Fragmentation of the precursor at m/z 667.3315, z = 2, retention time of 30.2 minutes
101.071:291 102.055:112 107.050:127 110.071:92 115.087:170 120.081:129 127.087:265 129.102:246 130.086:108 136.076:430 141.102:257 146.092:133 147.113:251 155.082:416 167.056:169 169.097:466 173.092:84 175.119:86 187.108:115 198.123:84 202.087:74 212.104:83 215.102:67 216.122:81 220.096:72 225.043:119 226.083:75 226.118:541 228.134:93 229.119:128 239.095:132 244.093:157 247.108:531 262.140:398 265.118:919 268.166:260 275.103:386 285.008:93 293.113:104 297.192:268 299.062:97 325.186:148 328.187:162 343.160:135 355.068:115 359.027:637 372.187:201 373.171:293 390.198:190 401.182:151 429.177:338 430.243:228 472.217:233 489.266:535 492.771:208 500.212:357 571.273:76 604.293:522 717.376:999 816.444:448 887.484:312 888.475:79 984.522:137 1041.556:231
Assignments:
- 102.055: a1
- 127.087: int GP-CO
- 129.102: y1-H2O
- 130.086: y1-NH3
- 136.076: immonium Y
- 141.102: int PA-CO
- 147.113: y1
- 155.082: int GP
- 169.097: int PA
- 226.118: int GPA
- 228.134: int IN
- 229.119: int VE
- 262.140: y2
- 265.118: a2
- 268.166: int PAV
- 275.103: b2-H2O
- 293.113: b2
- 325.186: int GPAV
- 343.160: int NVE
- 373.171: y3-H2O
- 429.177: b4-H2O
- 492.771: y9++
- 500.212: b5-H2O
- 604.293: y5
- 717.376: y6
- 816.444: y7
- 887.484: y8
- 1041.556: y10
Matches:
  EYGPAVINVEDK [0.99]
Calculated mass: 1332.6561 Da | Precursor mass error: -5.8 ppm | Explained intensity: 61% | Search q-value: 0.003 | Protein match: GMP synthase [glutamine-hydrolyzing] (DASC09_029500, A0AAV5QM50) | Residues: 110-121 | Observed mass: 1332.648 Da

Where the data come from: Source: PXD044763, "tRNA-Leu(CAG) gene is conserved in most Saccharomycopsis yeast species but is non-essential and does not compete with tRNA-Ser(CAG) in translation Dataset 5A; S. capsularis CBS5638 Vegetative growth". Sample: Saccharomycopsis capsularis. Sample details: strain: CBS5638; material: cells; time: 3 days (vegetative growth); medium: YPD agar. enzyme=trypsin. The measurements used Q Exactive as the mass spectrometer and HCD for fragmentation.